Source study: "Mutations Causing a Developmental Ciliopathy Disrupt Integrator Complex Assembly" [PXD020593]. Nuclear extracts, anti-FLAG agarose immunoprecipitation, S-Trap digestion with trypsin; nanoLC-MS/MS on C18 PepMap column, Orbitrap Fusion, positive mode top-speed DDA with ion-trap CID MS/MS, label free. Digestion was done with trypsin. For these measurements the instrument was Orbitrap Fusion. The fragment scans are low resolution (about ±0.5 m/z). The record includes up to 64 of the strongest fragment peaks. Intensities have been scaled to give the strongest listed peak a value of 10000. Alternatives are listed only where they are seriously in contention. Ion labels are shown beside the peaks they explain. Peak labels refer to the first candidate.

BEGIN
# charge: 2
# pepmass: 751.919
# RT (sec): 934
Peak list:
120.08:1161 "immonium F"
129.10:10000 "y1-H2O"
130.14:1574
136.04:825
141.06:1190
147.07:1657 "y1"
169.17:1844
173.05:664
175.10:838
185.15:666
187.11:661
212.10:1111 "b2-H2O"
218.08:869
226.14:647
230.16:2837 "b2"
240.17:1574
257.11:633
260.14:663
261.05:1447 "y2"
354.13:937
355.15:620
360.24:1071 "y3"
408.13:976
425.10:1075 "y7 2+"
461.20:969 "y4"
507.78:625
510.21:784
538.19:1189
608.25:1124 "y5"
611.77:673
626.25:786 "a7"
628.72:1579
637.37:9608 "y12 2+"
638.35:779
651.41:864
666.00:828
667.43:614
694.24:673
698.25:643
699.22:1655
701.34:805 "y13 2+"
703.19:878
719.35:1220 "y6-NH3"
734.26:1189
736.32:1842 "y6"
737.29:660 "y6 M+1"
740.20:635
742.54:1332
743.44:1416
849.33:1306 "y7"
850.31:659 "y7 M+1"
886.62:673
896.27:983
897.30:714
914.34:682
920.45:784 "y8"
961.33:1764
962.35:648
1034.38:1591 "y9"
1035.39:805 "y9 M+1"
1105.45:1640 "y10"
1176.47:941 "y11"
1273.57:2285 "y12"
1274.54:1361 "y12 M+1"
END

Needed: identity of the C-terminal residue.
Lysine [K].

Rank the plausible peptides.
1) TKPAANAIQFTVNK - very high